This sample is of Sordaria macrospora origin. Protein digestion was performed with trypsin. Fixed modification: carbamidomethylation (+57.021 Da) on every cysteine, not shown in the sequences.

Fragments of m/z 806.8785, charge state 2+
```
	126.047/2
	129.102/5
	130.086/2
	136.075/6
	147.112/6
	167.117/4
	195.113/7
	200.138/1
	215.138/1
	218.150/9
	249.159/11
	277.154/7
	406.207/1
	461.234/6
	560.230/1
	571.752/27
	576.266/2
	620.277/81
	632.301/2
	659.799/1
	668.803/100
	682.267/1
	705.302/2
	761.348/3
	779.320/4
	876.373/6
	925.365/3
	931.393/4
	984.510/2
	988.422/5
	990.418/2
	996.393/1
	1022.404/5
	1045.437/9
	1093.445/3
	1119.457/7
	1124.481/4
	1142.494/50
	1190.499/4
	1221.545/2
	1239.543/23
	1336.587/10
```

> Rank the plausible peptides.
YLPPPGGPEEDNEAK (very high, 99%)

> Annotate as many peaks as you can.
147.112 = y1, 218.150 = y2, 461.234 = y4, 576.266 = y5, 705.302 = y6, 931.393 = y8, 988.422 = y9, 1045.437 = y10, 1142.494 = y11, 571.752 = y11(2+), 1239.543 = y12, 620.277 = y12(2+), 1336.587 = y13, 668.803 = y13(2+), 277.154 = b2, 129.102 = y1-18, 130.086 = y1-17, 200.138 = y2-18, 1124.481 = y11-18, 1221.545 = y12-18, 659.799 = y13-18(2+), 249.159 = a2, 167.117 = PP-28 internal, 195.113 = PP internal, 406.207 = PPPGG internal, 136.075 = imm Y

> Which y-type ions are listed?
y1, y2, y4, y5, y6, y8, y9, y10, y11, y12 and y13.

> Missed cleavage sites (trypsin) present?
No site was missed.